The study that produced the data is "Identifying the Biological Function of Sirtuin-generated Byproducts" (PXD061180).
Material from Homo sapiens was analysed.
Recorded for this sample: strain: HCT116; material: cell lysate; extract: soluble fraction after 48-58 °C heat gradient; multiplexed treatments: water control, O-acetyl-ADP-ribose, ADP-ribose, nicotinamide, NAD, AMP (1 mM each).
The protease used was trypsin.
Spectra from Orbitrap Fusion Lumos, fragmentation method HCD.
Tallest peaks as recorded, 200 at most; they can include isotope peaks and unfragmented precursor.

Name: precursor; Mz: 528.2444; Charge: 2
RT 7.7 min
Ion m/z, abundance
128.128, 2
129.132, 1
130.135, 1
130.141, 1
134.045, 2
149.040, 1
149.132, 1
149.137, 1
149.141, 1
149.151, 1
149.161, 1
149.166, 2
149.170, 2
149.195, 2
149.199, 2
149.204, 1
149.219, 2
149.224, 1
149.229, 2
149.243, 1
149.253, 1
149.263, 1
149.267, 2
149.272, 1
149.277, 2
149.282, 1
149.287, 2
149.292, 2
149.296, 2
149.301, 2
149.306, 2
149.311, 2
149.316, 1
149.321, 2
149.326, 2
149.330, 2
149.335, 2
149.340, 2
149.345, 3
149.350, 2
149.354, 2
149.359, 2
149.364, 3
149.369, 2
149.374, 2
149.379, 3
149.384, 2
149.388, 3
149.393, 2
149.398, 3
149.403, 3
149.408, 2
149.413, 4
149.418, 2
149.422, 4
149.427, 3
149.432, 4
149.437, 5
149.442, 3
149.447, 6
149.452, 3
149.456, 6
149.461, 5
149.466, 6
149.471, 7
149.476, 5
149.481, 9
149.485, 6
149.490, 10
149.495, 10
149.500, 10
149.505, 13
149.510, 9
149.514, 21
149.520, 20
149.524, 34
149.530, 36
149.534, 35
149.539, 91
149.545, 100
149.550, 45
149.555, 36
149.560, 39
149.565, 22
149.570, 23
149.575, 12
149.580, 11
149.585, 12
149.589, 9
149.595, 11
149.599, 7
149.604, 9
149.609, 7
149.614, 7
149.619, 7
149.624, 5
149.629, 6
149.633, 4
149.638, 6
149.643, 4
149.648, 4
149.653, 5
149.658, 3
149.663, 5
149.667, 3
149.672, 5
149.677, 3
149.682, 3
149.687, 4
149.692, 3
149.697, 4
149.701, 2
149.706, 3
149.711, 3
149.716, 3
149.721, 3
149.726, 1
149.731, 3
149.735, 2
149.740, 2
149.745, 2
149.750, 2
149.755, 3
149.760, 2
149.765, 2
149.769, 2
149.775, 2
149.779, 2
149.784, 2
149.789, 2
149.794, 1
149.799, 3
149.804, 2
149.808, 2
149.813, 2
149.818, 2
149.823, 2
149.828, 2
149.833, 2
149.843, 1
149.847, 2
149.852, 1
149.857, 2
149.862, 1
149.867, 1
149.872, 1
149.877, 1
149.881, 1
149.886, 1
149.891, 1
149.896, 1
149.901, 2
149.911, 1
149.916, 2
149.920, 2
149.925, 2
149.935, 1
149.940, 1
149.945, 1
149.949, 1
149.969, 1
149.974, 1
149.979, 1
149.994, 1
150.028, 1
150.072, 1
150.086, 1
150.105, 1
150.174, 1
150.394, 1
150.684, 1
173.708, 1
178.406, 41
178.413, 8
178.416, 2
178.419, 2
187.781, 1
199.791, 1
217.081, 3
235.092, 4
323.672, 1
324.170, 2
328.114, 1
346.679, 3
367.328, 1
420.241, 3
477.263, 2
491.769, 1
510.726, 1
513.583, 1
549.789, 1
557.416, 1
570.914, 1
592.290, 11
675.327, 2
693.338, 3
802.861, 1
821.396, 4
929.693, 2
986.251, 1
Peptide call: unknown